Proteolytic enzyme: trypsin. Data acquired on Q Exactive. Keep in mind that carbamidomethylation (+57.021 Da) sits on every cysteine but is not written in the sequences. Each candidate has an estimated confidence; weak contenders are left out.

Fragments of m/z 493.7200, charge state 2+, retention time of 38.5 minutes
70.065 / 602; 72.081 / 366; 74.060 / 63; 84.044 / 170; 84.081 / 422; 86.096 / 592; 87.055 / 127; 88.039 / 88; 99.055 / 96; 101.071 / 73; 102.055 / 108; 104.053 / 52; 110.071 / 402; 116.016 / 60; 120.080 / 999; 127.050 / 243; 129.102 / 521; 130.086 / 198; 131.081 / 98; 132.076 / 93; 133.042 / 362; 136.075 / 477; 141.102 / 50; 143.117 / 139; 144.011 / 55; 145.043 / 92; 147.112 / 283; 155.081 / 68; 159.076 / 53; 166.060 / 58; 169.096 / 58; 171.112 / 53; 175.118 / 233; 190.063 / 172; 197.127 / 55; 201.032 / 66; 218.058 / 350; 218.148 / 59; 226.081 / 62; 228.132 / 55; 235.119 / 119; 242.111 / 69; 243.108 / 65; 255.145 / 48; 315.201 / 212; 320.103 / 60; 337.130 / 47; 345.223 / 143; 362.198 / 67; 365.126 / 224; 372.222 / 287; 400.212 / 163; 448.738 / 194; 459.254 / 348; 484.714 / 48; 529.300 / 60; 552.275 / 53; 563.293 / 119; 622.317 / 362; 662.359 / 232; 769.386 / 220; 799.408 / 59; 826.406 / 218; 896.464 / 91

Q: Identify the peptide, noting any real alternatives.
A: CGFYSGPAK 0.90

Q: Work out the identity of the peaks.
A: 70.065 is Imm-P, 84.081 is Imm-K-NH3, 120.080 is Imm-F, 129.102 is y1-H2O, 130.086 is y1-NH3, 133.042 is a1, 136.075 is Imm-Y, 141.102 is int PA-CO, 147.112 is y1, 155.081 is int GP, 169.096 is int PA, 190.063 is a2, 218.058 is b2, 218.148 is y2, 242.111 is int SGP, 315.201 is y3, 337.130 is a3, 365.126 is b3, 372.222 is y4, 459.254 is y5, 484.714 is precursor-H2O^2, 622.317 is y6, 769.386 is y7, 826.406 is y8

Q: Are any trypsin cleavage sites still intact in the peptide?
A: There are none.